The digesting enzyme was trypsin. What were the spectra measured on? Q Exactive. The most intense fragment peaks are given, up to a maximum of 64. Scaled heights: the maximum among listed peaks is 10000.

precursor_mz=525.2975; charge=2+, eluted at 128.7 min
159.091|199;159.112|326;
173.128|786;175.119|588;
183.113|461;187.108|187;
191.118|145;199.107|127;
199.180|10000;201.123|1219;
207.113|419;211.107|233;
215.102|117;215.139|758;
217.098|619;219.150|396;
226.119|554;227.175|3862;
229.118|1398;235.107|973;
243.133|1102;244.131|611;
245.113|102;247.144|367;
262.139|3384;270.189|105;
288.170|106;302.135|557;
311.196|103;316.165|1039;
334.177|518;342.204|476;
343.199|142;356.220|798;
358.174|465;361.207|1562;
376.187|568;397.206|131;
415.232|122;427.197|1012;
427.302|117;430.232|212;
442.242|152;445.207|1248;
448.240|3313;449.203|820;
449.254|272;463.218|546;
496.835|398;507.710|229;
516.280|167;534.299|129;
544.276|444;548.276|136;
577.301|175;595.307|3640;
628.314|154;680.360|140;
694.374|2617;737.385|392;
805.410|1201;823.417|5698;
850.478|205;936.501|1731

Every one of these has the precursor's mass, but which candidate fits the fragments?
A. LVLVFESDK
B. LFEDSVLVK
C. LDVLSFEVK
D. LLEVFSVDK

Candidate D: LLEVFSVDK. Matches (b and y ions) = 2 for A, 1 for B, 2 for C and 9 for D.

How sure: near certain
Peak identities:
- a2, 199.180
- y7, 823.417
- b2, 227.175
- y5, 595.307
- y2, 262.139
- y4, 448.240
- y6, 694.374
- y8, 936.501
- y3, 361.207
- int EV, 229.118
- int EV-CO, 201.123
- y7-H2O, 805.410
- int LE, 243.133
- int VFS-H2O, 316.165
- int FS, 235.107
- int FSVD, 449.203
- b3, 356.220
- int LE-CO, 215.139
- int FS-H2O, 217.098
- y2-H2O, 244.131
- int EVF, 376.187
- int SVD, 302.135
- int EVFS, 463.218
- int VFS, 334.177
- int LEV, 342.204
- int EVF-H2O, 358.174
- int FS-CO, 207.113
- int VF-CO, 219.150
- int VF, 247.144
- int SV-CO, 159.112
- int EV-H2O, 211.107
- y4-H2O, 430.232
- int SV, 187.108
- y5-H2O, 577.301
- y3-H2O, 343.199
- int VD, 215.102
- y2-NH3, 245.113